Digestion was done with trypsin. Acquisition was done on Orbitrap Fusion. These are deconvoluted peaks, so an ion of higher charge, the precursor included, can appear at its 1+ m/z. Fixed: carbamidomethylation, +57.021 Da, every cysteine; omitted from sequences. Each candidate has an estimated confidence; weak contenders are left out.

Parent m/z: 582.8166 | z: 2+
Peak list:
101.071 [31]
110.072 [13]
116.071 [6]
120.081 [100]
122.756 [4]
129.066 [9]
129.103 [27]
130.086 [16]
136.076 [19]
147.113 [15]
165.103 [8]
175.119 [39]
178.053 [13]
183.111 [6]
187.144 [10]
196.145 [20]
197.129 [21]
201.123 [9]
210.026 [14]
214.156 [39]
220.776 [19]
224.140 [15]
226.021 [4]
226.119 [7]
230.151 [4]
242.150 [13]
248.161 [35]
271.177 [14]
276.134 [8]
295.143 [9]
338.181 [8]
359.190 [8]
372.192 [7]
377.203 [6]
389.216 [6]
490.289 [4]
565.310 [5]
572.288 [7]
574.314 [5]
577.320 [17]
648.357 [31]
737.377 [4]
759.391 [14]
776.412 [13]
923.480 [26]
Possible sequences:
  QLFQASIETK, 99%
Mods: none; Elemental formula: C52H85N13O17; Monoisotopic mass: 1163.6186 Da; Precursor mass error: +0.0 ppm; Share of listed intensity explained: 64%; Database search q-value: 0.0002
Fragment ions:
101.071  a1
120.081  F immonium
129.103  y1-H2O
130.086  y1-NH3
147.113  y1
183.111  int(SI-H2O)
201.123  int(SI)
214.156  a2
224.140  b2-H2O
230.151  y2-H2O
242.150  b2
248.161  y2
276.134  int(FQ)
359.190  y3-H2O
372.192  b3-NH3
377.203  y3
389.216  b3
490.289  y4
577.320  y5
648.357  y6
759.391  y7-NH3
776.412  y7
923.480  y8